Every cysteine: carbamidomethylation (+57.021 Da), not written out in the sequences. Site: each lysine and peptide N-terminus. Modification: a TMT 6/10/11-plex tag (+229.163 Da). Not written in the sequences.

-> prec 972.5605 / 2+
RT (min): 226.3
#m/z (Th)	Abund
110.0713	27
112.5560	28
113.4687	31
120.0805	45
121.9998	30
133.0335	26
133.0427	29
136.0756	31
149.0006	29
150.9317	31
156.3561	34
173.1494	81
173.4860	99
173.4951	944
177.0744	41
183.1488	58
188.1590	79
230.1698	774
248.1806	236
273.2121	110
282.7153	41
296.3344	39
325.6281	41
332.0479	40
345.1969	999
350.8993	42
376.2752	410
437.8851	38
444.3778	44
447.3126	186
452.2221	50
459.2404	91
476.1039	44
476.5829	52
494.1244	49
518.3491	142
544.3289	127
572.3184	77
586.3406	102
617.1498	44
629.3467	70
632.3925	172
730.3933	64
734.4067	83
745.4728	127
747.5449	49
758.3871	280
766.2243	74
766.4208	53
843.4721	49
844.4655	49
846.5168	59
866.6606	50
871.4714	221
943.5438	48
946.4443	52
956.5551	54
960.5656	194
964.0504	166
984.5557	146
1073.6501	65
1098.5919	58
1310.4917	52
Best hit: N(+0.98)NLGELINTLNAAK
Chance of being right: 0.98
Modifications: deamidation on N1
Molecular formula: C79[13C]8H148N20[15N]2O27
Calculated mass: 1943.1093 Da
Precursor error: -1.5 ppm
Intensity explained: 60%
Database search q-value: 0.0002
Neutral mass: 1943.106 Da
Stretches of unproven order: none
Identified fragments:
m/z 230.1698: cleaved tag
m/z 345.1969: b1
m/z 376.2752: y1
m/z 447.3126: y2
m/z 459.2404: b2
m/z 518.3491: y3
m/z 544.3289: a3
m/z 572.3184: b3
m/z 629.3467: b4
m/z 632.3925: y4
m/z 730.3933: a5
m/z 745.4728: y5
m/z 758.3871: b5
m/z 843.4721: a6
m/z 846.5168: y6
m/z 871.4714: b6
m/z 943.5438: y7-NH3
m/z 956.5551: a7
m/z 960.5656: y7
m/z 964.0504: p-NH3++
m/z 984.5557: b7
m/z 1073.6501: y8
m/z 1098.5919: b8

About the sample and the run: Sample: Sus scrofa domesticus. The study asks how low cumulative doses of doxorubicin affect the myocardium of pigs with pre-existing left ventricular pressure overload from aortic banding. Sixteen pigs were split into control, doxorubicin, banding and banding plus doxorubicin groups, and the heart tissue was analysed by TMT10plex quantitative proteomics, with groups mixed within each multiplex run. Sample details: strain: Large White; material: myocardial tissue. The digesting enzyme was trypsin. Fragmentation by HCD; spectra measured on Orbitrap Fusion.